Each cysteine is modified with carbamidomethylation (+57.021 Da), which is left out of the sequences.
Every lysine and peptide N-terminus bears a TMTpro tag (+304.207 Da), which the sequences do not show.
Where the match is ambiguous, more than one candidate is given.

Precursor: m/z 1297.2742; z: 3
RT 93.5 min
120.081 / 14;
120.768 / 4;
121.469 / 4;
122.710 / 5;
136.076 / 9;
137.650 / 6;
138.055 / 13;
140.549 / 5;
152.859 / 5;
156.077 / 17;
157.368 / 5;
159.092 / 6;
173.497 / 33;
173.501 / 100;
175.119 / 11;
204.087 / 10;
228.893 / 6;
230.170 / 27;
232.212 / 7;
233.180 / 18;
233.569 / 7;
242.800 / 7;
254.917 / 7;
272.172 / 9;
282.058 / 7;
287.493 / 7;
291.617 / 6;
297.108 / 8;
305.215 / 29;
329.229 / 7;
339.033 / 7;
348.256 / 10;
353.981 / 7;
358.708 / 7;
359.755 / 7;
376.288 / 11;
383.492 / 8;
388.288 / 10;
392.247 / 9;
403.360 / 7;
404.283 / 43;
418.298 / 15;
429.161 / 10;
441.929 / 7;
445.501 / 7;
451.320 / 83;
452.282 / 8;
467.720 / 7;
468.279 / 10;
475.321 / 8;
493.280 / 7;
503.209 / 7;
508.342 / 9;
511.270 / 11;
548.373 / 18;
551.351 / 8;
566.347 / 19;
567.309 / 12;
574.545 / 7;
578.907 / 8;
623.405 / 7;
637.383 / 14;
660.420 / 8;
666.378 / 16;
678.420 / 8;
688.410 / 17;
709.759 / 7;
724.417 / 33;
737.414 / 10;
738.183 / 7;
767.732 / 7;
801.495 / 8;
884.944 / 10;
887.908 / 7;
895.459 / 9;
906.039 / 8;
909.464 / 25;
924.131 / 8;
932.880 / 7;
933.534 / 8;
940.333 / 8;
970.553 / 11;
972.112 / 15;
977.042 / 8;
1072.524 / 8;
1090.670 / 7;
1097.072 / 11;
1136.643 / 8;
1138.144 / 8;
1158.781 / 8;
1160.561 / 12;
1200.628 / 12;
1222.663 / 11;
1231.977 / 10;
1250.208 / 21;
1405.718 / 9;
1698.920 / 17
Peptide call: VFDAGDYSLLCSGPSEDGQTWTGGDFVSADK
Confidence: 90%
Also possible: none found
Modified residues: only the fixed ones
Monoisotopic mass: 3888.8286 Da
Backbone bonds with an ion: 11 of 30
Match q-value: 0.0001
Source protein: WD repeat-containing protein 7 (Wdr7, Q9ERH3)
Protein's organism: Rattus norvegicus
Precursor neutral mass: 3888.801 Da
Order taken from the database: G5-D6, S8-D25, F26-V27
Peak labels: imm. F at 120.081 | imm. Y at 136.076 | imm. W at 159.092 | whole tag at 305.215 | a1 at 376.288 | b1 at 404.283 | int. PSED at 429.161 | y1 at 451.320 | b2 at 551.351 | y2 at 566.347 | y3 at 637.383 | b3 at 666.378 | y4 at 724.417 | b4 at 737.414 | b6 at 909.464 | y6 at 970.553 | b7 at 1072.524

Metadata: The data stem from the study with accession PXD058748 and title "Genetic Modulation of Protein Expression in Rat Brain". Sample from Rattus norvegicus. enzyme=trypsin. Fragmentation was carried out by HCD, with Orbitrap Fusion as the instrument.